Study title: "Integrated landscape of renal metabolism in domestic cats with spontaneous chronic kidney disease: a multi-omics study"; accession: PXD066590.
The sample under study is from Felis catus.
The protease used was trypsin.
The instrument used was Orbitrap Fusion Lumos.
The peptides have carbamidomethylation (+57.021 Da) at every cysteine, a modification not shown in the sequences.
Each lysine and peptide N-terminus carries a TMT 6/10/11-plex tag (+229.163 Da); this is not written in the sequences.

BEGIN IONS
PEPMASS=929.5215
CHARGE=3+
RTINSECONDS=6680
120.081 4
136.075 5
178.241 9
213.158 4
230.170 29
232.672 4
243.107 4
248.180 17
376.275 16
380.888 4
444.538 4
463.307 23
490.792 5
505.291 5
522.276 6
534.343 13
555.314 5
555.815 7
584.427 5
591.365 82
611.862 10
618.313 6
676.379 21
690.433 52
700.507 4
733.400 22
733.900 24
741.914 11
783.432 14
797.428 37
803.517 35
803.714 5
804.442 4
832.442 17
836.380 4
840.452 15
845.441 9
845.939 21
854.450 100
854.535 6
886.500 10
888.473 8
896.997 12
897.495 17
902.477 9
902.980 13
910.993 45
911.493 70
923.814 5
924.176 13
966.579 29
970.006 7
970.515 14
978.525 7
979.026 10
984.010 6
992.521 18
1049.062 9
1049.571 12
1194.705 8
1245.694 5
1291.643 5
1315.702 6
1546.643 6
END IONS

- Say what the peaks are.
  376.275 -> y1 +K, 463.307 -> y2 +S, 534.343 -> y3 +A, 591.365 -> y4 +G, 690.433 -> y5 +V, 803.517 -> y6 +L, 966.579 -> y7 +Y, 522.276 -> b2 +YE, 555.314 -> b5++ +KET, 611.862 -> b6++ +L, 676.379 -> b7++ +E, 733.400 -> b8++ +N, 797.428 -> b9++ +Q, 854.450 -> b10++ +N, 910.993 -> b11++ +L, 992.521 -> b12++ +Y, 1049.062 -> b13++ +L, 845.441 -> b10-H2O++, 845.939 -> b10-NH3++, 902.477 -> b11-NH3++, 984.010 -> b12-NH3++, 213.158 -> LV internal, 243.107 -> NQ internal, 136.075 -> Y immonium, 230.170 -> whole tag, 555.815 -> b5++ isotope, 733.900 -> b8++ isotope, 902.980 -> b11-NH3++ isotope, 911.493 -> b11++ isotope, 1049.571 -> b13++ isotope

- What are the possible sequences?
  YEKETLENQNLYLVGASK
P(correct): 99%

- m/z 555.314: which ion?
  The peak at m/z 555.314 belongs to b5++, i.e. the first 5 residues (YEKET), charge 2+.

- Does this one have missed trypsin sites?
  1, on the C-terminal side of K3.

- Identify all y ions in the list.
  y1, y2, y3, y4, y5, y6 and y7.